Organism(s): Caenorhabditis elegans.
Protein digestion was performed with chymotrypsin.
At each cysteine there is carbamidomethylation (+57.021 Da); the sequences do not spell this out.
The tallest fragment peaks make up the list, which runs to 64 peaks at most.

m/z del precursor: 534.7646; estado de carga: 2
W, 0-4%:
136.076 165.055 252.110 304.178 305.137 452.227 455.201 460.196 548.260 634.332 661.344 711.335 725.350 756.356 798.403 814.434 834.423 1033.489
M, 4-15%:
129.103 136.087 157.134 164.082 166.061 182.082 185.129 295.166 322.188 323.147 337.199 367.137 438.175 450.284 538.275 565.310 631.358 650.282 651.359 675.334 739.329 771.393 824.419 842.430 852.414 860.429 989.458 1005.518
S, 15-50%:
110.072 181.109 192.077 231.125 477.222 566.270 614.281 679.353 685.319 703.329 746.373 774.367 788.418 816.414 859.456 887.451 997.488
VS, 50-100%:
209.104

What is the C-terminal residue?
Residue: tyrosine (Y).

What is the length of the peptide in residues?
9 residues.

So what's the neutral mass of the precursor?
1067.515 Da, found by subtracting 1.00728 from the m/z and multiplying the difference by 2.

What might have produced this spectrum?
AHNDKHALY, 99%

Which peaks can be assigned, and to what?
{"imm H": 110.072, "imm Y": 136.076, "int. AL-CO": 157.134, "a2": 181.109, "y1": 182.082, "int. AL": 185.129, "b2": 209.104, "int. HN": 252.110, "y2": 295.166, "b3-H2O": 305.137, "int. HAL": 322.188, "b3": 323.147, "int. KHA": 337.199, "int. HND": 367.137, "b4": 438.175, "int. KHAL": 450.284, "int. DKHA": 452.227, "a5": 538.275, "b5-H2O": 548.260, "b5": 566.270, "y5": 631.358, "a6": 675.334, "b6-H2O": 685.319, "b6": 703.329, "a7": 746.373, "b7-H2O": 756.356, "b7": 774.367, "a8": 859.456, "y7": 860.429, "b8": 887.451, "y8": 997.488}

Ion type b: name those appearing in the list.
b2, b3, b4, b5, b6, b7 and b8.

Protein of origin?
Probable methylcrotonoyl-CoA carboxylase beta chain, mitochondrial (mccc-2, P34385), residues 322 to 330.